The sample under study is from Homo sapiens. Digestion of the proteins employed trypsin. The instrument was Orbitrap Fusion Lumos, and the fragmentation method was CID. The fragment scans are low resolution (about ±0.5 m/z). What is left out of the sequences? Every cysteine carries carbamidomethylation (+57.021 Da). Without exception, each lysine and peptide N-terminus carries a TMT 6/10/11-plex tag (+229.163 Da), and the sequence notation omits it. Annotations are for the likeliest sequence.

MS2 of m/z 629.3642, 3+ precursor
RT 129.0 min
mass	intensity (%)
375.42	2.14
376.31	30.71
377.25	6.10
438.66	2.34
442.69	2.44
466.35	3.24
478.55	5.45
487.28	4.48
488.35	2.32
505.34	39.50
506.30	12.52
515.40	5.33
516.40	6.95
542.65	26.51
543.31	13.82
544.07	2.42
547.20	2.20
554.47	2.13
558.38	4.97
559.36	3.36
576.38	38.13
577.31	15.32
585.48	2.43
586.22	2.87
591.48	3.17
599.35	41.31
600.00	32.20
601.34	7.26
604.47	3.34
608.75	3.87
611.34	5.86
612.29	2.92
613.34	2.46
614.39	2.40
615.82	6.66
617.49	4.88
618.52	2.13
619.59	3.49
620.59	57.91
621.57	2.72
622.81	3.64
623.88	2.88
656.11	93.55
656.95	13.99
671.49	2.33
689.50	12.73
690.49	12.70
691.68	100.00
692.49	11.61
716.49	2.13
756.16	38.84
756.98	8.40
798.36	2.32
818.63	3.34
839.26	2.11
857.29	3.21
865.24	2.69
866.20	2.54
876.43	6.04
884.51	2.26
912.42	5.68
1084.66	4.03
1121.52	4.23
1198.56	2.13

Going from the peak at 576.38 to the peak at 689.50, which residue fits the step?
Gap 113.12: leucine or isoleucine (L/I), residue mass 113.08.

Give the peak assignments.
y1 +K at 376.31; y2 +E at 505.34; y3 +A at 576.38; y4 +I at 689.50; y6^2+ +EL at 466.35; b3 +LCN at 617.49; b6 +PGL at 884.51; b8 +AE at 1084.66; b8^2+ at 542.65; b9^2+ +L at 599.35; b10^2+ +I at 656.11; b11^2+ +A at 691.68; b12^2+ +E at 756.16; y4-H2O at 671.49; y1 isotope at 377.25; y2 isotope at 506.30; y3 isotope at 577.31; b3 isotope at 618.52

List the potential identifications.
LCNPGLAELIAEK (0.99)

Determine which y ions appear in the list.
y1, y2, y3, y4 and y6.

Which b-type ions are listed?
b3, b6, b8, b9, b10, b11 and b12.

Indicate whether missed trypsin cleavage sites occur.
Missed cleavages: none.

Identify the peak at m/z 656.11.
The peak at m/z 656.11 is assigned to b10^2+, which represents the first 10 residues (LCNPGLAELI), charge 2+.